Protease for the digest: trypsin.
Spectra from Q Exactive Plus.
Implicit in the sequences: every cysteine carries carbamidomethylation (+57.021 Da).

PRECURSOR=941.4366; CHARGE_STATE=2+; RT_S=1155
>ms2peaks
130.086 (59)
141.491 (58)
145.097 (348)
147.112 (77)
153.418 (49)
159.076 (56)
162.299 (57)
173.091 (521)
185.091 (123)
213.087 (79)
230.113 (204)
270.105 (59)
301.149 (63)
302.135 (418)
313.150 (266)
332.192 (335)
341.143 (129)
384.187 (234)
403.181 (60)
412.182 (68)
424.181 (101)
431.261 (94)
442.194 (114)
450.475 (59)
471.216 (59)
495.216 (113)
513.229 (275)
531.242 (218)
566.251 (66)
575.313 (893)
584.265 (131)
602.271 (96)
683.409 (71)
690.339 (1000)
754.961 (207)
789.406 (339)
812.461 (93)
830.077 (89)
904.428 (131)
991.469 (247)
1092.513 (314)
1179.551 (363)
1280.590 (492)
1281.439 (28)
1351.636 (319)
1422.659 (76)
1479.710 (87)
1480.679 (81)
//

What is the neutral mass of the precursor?
Neutral mass: 1880.859 Da; formula: (m/z − 1.00728) × 2.

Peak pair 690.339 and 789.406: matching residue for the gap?
Gap of 99.067 observed, consistent with residue mass 99.068 for valine (V).

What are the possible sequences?
1. TAETGAATSTSDVN(deam)GSVGQK, probability 99%

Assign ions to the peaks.
130.086 y1-NH3, 145.097 a2, 147.112 y1, 159.076 internal TG, 173.091 b2, 230.113 internal TGA, 301.149 internal TGAA, 302.135 b3, 332.192 y3, 403.181 b4, 431.261 y4, 442.194 b5-H2O, 513.229 b6-H2O, 531.242 b6, 575.313 y6, 584.265 b7-H2O, 602.271 b7, 690.339 y7, 789.406 y8, 904.428 y9, 991.469 y10, 1092.513 y11, 1179.551 y12, 1280.590 y13, 1351.636 y14, 1422.659 y15, 1479.710 y16